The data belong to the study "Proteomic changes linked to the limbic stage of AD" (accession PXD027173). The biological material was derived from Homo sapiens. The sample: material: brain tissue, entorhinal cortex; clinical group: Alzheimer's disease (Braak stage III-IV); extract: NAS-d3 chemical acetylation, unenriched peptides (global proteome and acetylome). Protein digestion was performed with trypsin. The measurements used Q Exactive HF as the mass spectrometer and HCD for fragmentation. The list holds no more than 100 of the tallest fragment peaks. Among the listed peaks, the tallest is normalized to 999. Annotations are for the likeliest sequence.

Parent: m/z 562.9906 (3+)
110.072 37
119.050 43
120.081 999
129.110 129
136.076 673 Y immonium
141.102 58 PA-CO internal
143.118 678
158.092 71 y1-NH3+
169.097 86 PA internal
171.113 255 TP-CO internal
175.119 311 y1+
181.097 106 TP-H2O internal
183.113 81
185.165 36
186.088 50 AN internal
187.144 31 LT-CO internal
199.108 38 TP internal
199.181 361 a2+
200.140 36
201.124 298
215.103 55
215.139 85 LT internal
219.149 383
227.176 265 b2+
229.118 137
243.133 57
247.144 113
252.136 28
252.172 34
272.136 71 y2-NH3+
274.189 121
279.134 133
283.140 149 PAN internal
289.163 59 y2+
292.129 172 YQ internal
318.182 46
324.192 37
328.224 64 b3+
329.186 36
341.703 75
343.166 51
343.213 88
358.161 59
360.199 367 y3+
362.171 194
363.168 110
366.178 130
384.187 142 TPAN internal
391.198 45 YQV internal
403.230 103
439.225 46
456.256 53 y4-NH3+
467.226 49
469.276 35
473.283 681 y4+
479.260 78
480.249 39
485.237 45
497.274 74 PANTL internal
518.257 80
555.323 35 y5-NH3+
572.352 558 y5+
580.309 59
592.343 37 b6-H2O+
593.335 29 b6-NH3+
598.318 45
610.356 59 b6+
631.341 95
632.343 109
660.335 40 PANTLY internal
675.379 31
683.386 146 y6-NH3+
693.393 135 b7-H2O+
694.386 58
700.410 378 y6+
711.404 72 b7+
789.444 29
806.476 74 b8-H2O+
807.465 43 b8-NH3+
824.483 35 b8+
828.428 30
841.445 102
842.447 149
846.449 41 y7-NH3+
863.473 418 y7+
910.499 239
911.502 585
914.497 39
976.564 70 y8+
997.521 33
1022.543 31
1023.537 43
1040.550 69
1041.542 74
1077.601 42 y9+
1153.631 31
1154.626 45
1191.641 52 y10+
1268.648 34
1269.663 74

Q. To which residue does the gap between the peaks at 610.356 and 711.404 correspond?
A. The spacing comes out at 101.048. That corresponds to threonine (T), residue mass 101.048.

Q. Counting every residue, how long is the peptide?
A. Its length is 15 residues.

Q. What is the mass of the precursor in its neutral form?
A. Multiplying (m/z − 1.00728) by 3 gives a neutral mass of 1685.950 Da.

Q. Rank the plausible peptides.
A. {"ILTPANTLYQVIANR": "99%"}

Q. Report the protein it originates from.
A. Neuronal cell adhesion molecule (NRCAM, Q92823), residues 456 to 470.

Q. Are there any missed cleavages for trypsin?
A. None present.

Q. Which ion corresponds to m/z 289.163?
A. m/z 289.163 = y2+; the last 2 residues (NR), charge 1+.